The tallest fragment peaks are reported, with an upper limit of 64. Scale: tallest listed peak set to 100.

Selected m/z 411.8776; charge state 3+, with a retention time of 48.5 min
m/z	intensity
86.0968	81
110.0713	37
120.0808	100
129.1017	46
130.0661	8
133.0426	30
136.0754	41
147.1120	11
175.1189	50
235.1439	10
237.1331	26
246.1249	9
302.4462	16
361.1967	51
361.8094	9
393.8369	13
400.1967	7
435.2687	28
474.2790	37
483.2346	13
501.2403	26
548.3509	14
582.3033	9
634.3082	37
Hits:
1) VHYTVC[Carbamidomethyl]IWR, firm, 99%
PTMs: carbamidomethylation on C6
Calculated mass: 1232.6124 Da
Precursor error: -1.2 ppm
Explained intensity: 63%
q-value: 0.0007
Order taken from the database: V1-H2
Annotation:
86.0968	imm L/I
110.0713	imm H
133.0426	imm C(cam)
136.0754	imm Y
175.1189	y1
237.1331	b2
361.1967	y2
400.1967	b3
474.2790	y3
483.2346	b4-H2O
501.2403	b4
582.3033	b5-H2O
634.3082	y4

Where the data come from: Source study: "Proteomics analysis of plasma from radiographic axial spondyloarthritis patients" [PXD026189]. This one is from Homo sapiens. Sample conditions: material: depleted plasma; treatment: adalimumab; clinical group: axial spondyloarthritis, non-responder. The protease used was trypsin. Instrument used: Q Exactive HF.